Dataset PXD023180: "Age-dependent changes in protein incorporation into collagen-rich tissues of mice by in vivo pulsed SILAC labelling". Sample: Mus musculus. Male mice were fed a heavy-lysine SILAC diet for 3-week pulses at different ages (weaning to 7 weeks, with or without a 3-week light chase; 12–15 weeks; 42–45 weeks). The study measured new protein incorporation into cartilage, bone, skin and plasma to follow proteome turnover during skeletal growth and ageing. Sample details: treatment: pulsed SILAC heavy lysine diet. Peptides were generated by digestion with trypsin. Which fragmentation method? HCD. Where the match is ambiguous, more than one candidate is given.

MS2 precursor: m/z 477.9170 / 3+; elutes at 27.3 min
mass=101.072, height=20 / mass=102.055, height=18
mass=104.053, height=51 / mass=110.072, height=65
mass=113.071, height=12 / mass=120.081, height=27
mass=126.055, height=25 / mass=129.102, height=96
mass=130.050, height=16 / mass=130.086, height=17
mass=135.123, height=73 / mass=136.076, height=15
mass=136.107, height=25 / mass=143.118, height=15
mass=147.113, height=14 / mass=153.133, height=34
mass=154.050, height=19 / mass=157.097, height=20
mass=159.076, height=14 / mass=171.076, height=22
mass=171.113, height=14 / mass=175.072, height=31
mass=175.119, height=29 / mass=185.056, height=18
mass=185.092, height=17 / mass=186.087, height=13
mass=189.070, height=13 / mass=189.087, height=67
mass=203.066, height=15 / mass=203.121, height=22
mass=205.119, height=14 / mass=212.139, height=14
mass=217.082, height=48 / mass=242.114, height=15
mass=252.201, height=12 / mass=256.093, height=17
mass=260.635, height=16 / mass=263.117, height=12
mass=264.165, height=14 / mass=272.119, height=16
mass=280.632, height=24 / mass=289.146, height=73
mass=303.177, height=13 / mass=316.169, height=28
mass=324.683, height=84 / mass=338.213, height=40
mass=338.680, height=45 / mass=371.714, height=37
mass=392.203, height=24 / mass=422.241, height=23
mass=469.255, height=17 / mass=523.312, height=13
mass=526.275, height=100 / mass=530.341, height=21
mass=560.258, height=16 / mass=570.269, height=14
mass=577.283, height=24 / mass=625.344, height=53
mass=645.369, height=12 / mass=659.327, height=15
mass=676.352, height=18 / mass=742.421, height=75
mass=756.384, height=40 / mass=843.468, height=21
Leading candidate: SETTGLTPDQVKR
Confidence: 99%
PTMs: none; Molecular formula: C59H102N18O23; Monoisotopic mass: 1430.7365 Da; Share of listed intensity explained: 20%; From protein: Sarcoplasmic/endoplasmic reticulum calcium ATPase 1 (Atp2a1, Q8R429); Residues: 19-31; Order taken from the database: S1-E2, T3-L6, Q10-K12
Explained peaks: 101.07 -> immonium Q, 102.06 -> immonium E, 175.12 -> y1, 189.09 -> a2, 217.08 -> b2, 371.71 -> y6^2+, 422.24 -> y7^2+, 530.34 -> y4, 645.37 -> y5, 742.42 -> y6, 843.47 -> y7